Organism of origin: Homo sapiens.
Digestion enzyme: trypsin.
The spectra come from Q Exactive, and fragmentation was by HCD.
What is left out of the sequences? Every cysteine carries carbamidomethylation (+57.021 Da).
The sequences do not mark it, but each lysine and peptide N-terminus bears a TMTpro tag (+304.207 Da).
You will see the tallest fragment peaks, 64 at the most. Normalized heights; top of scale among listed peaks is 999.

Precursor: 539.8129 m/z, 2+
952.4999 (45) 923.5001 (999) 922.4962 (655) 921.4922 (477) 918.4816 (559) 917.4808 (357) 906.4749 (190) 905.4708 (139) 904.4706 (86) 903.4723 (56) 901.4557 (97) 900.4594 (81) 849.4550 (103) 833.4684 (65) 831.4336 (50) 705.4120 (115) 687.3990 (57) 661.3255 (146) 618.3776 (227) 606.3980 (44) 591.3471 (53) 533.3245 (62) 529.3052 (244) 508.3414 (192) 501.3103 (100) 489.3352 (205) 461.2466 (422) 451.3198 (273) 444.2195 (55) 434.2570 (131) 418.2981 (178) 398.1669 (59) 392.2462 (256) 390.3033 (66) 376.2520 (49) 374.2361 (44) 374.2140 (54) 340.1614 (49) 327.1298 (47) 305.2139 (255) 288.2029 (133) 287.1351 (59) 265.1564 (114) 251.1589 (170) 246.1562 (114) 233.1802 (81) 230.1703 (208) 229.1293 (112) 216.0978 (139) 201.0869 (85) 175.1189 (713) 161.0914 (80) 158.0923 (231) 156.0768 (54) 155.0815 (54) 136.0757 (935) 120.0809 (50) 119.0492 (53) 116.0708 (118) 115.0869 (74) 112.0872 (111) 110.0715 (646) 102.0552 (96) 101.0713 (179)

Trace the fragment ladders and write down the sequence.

Converting the precursor at m/z 539.8129 (2+) to neutral mass gives 1077.611 Da.

y-ion series, C-terminus onward, starting at 19.018 (water plus a proton):
y1 175.1189: +156.1011 = R
y2 246.1562: +71.0373 = A
y3 374.2140: +128.0578 = Q
y4 461.2466: +87.0326 = S
y6 661.3255: +200.0789 = a gap consistent with A + E
From the end of the y ladder to the whole peptide (MH+): 417.29 = L/I with the terminal +304.21

The b series goes from the N-terminus, and its starting value is a proton (1.007):
b1 418.2981: +417.2908 = L/I with the terminal +304.21
b2 489.3352: +71.0371 = A
b3 618.3776: +129.0424 = E
b4 705.4120: +87.0344 = S
b5 833.4684: +128.0564 = Q
Final b -> MH+ less water: 227.14 = a gap consistent with A + R, or L/I + N, or Q + V

This spectrum was matched to LAESQAR, which has a computed mass of 1077.610 Da. Caveat: nothing in these steps tells L from I.

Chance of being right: 99%
Fragment matches: 175.1189 [y_1] | 461.2466 [y_4] | 305.2139 [whole tag] | 158.0923 [y_1-NH3] | 618.3776 [b_3] | 489.3352 [b_2] | 101.0713 [immonium Q] | 418.2981 [b_1] | 661.3255 [y_6] | 705.4120 [b_4] | 246.1562 [y_2] | 229.1293 [y_2-NH3] | 112.0872 [immonium R-NH3] | 102.0552 [immonium E] | 390.3033 [a_1] | 833.4684 [b_5] | 287.1351 [y_5-NH3^2+] | 687.3990 [b_4-H2O] | 444.2195 [y_4-NH3] | 374.2140 [y_3]